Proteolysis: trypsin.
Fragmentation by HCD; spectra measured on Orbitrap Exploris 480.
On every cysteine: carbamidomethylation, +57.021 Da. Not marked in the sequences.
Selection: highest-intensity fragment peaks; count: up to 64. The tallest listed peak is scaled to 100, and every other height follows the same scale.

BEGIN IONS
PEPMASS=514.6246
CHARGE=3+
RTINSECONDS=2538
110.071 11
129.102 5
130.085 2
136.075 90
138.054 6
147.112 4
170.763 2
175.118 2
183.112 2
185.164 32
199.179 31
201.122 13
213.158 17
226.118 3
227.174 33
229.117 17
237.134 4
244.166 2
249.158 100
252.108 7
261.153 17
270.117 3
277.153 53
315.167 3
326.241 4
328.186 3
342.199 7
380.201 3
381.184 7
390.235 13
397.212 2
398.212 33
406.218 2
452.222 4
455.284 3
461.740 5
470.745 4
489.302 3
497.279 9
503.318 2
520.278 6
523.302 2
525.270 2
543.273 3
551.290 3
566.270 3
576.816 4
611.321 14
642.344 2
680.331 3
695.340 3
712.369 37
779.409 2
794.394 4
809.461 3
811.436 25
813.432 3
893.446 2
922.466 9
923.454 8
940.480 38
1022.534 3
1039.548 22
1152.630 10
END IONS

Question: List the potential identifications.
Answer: IYILVEVTNVHNK, 99%

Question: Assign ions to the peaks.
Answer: 147.112 y1; 261.153 y2; 398.212 y3; 497.279 y4; 611.321 y5; 712.369 y6; 811.436 y7; 406.218 y7^2; 940.480 y8; 470.745 y8^2; 1039.548 y9; 520.278 y9^2; 1152.630 y10; 576.816 y10^2; 277.153 b2; 390.235 b3; 503.318 b4; 129.102 y1-H2O; 130.085 y1-NH3; 380.201 y3-H2O; 381.184 y3-NH3; 695.340 y6-NH3; 397.212 y7-H2O^2; 922.466 y8-H2O; 923.454 y8-NH3; 461.740 y8-H2O^2; 249.158 a2; 183.112 internal VT-H2O; 185.164 internal LV-CO; 199.179 internal IL-CO; 201.122 internal VT; 213.158 internal LV; 227.174 internal IL; 229.117 internal VE; 237.134 internal VH; 252.108 internal HN; 315.167 internal VTN; 326.241 internal ILV; 328.186 internal VEV; 342.199 internal LVE; 452.222 internal TNVH; 455.284 internal ILVE; 489.302 internal YILV; 110.071 imm H; 136.075 imm Y

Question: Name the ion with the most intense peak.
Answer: The ion a2 gives the peak at m/z 249.158; it corresponds to the first 2 residues (IY), charge 1+, minus CO.

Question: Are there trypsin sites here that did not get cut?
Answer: None present.